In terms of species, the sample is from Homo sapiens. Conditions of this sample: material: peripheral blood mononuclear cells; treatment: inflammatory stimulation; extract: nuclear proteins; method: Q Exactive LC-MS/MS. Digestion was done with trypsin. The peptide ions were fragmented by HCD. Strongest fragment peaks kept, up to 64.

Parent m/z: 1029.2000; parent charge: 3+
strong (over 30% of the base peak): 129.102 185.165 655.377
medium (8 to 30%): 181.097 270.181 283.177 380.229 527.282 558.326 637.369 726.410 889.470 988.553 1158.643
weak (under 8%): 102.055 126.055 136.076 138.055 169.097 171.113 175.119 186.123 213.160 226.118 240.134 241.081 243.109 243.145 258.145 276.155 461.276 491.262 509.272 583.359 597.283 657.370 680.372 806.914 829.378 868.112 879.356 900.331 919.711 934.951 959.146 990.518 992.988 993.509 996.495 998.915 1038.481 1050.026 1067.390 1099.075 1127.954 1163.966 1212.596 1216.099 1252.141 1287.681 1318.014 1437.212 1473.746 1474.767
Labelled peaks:
276.16  y2
461.28  y4
558.33  y5
655.38  y6
726.41  y7
889.47  y8
988.55  y9
1158.64  y11
1287.68  y12
1473.75  y13
1252.14  y22^2+
1437.21  y26^2+
213.16  b2
270.18  b3
583.36  b6
1212.60  b11
806.91  b15^2+
992.99  b18^2+
1099.08  b20^2+
1216.10  b22^2+
129.10  y1-H2O
258.15  y2-H2O
637.37  y6-H2O
993.51  y18-NH3^2+
283.18  b6-H2O^2+
680.37  b7-NH3
185.17  a2
169.10  internal AP
171.11  internal IG
186.12  internal GK
243.11  internal NQ
243.15  internal NK
380.23  internal PPGK
509.27  internal PPGKE
102.06  Imm-E
136.08  Imm-Y
Candidates, best first:
  VIGANKNQEEEKSGKWEGLVYAPPGKEK (secure)
Modified residues: none | Formula: C137H217N37O44 | Monoisotopic mass: 3084.5880 Da | Cleavages seen: 15 of 27 | Protein match: Thyroid hormone receptor-associated protein 3 (THRAP3, Q9Y2W1) | Location: 456-483 | Precursor neutral mass: 3084.578 Da | Residues whose order the peaks leave open: V1-I2, A4-K6, N7-E11, K12-K15, G25-K26, E27-K28